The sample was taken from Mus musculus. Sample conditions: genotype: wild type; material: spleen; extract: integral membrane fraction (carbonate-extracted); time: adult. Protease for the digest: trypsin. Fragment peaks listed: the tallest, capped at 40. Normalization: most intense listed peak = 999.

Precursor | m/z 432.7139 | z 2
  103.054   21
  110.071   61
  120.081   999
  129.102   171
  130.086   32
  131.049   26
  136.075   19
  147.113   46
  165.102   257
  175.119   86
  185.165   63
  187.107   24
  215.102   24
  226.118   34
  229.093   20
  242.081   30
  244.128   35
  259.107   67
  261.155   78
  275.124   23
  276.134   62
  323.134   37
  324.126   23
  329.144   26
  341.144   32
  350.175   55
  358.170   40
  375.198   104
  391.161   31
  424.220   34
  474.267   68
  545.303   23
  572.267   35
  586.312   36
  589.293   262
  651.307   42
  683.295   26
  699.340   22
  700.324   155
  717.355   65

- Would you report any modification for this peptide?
  Nope.

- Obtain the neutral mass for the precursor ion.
  The m/z less the proton mass (1.00728), all multiplied by 2, is 863.413 Da.

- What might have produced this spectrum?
  1. FQDVNNK, 0.99

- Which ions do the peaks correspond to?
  {"120.08": "imm F", "129.10": "y1-H2O", "130.09": "y1-NH3", "147.11": "y1", "187.11": "int. DV-CO", "215.10": "int. DV", "229.09": "int. NN", "244.13": "y2-NH3", "259.11": "b2-NH3", "261.16": "y2", "276.13": "b2", "329.14": "int. DVN", "350.18": "y6-H2O++", "358.17": "y3-NH3", "375.20": "y3", "391.16": "b3", "474.27": "y4", "572.27": "y5-NH3", "589.29": "y5", "699.34": "y6-H2O", "700.32": "y6-NH3", "717.36": "y6"}

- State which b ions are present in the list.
  b2 and b3.

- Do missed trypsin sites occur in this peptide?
  Zero missed sites.

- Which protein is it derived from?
  Monocarboxylate transporter 10 (Slc16a10, Q3U9N9), residues 319 to 325.